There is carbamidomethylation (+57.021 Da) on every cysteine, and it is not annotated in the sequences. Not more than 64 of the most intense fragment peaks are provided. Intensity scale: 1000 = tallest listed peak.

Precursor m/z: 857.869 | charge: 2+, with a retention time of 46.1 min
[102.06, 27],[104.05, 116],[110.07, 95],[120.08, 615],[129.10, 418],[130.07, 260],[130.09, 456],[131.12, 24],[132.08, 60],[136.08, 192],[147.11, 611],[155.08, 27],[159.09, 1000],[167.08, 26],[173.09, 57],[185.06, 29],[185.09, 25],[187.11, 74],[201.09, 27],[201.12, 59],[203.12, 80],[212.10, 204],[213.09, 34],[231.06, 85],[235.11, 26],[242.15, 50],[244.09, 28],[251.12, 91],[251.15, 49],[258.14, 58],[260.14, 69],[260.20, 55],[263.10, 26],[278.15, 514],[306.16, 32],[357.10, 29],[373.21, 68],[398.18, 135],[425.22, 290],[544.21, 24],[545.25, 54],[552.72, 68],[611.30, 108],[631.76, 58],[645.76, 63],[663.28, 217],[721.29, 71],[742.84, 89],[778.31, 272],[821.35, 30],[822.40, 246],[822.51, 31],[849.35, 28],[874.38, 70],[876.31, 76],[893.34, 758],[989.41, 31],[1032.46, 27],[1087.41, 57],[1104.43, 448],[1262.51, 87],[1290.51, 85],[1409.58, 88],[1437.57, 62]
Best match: N[+0.9840]DGNYRGDPNWFMK (secure, 98%)
Mods: deamidation on N1; Molecular formula: C75H103N21O24S; Theoretical neutral mass: 1713.7206 Da; Explained intensity: 80%; Backbone bonds with an ion: 8 of 13; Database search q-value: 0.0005; Protein match: Transgelin (Tagln, P37804); Protein positions: 141-154; Species: Mus musculus; Observed mass: 1713.723 Da; Stretches of unproven order: N1-D2, G3-R6, P9-N10
Assignments:
[102.06, 27] (n/a),[104.05, 116] (imm(M)),[110.07, 95] (n/a),[120.08, 615] (imm(F)),[129.10, 418] (y1-H2O),[130.07, 260] (n/a),[130.09, 456] (y1-NH3),[131.12, 24] (n/a),[132.08, 60] (n/a),[136.08, 192] (imm(Y)),[147.11, 611] (y1),[155.08, 27] (n/a),[159.09, 1000] (imm(W)),[167.08, 26] (n/a),[173.09, 57] (n/a),[185.06, 29] (n/a),[185.09, 25] (int DP-CO),[187.11, 74] (n/a),[201.09, 27] (n/a),[201.12, 59] (n/a),[203.12, 80] (n/a),[212.10, 204] (int PN),[213.09, 34] (int DP),[231.06, 85] (b2),[235.11, 26] (n/a),[242.15, 50] (n/a),[244.09, 28] (n/a),[251.12, 91] (n/a),[251.15, 49] (n/a),[258.14, 58] (n/a),[260.14, 69] (y2-H2O),[260.20, 55] (n/a),[263.10, 26] (n/a),[278.15, 514] (y2),[306.16, 32] (n/a),[357.10, 29] (n/a),[373.21, 68] (n/a),[398.18, 135] (int PNW),[425.22, 290] (y3),[544.21, 24] (b10-NH3 2+),[545.25, 54] (int PNWF),[552.72, 68] (b10 2+),[611.30, 108] (y4),[631.76, 58] (n/a),[645.76, 63] (b11 2+),[663.28, 217] (n/a),[721.29, 71] (b6),[742.84, 89] (y12 2+),[778.31, 272] (b7),[821.35, 30] (n/a),[822.40, 246] (y6),[822.51, 31] (n/a),[849.35, 28] (parent-NH3 2+),[874.38, 70] (n/a),[876.31, 76] (b8-NH3),[893.34, 758] (b8),[989.41, 31] (n/a),[1032.46, 27] (n/a),[1087.41, 57] (b10-NH3),[1104.43, 448] (b10),[1262.51, 87] (a11),[1290.51, 85] (b11),[1409.58, 88] (a12),[1437.57, 62] (b12)

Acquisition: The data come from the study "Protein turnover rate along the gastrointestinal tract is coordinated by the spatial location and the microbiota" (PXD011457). This sample is of Mus musculus origin. Sample conditions: treatment: germ-free. The protein sample was treated with trypsin for digestion. Fragmentation | HCD.